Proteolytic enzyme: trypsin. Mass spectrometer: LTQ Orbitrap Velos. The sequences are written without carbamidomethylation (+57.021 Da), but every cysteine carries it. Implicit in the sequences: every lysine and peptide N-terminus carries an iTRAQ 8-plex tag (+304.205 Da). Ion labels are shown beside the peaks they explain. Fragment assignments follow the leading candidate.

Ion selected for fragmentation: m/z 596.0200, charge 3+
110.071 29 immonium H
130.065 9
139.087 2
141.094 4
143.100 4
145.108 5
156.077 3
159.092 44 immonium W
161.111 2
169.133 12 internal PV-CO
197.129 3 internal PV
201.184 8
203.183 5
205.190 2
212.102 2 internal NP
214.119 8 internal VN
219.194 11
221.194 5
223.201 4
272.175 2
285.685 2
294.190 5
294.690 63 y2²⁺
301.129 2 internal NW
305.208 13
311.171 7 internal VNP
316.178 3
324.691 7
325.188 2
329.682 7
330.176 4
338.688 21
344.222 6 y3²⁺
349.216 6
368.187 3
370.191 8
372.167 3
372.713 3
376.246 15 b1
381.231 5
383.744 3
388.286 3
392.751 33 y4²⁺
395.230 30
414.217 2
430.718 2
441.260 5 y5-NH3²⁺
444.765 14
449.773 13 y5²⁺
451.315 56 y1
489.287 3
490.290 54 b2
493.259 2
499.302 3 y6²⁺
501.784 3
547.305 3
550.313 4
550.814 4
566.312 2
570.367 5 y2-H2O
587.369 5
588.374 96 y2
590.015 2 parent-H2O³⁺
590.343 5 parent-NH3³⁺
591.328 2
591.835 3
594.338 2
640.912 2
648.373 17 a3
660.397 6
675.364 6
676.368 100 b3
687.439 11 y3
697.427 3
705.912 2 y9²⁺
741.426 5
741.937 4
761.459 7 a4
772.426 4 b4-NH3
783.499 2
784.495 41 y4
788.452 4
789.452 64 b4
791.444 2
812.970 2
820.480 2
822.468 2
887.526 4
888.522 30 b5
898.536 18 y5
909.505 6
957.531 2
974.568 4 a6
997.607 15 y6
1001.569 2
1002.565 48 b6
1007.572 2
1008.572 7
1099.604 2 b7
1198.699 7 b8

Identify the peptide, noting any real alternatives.
ANWIVNPVHK (prob. 99%)

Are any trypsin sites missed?
It has none.

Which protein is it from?
Ribosomal protein L15 (PHATR_25714, B5Y502), residues 148 to 157.

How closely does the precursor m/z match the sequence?
That is an error of -7.2 ppm, since the calculated m/z is 596.0243.

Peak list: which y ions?
y1, y2, y3, y4, y5, y6 and y9.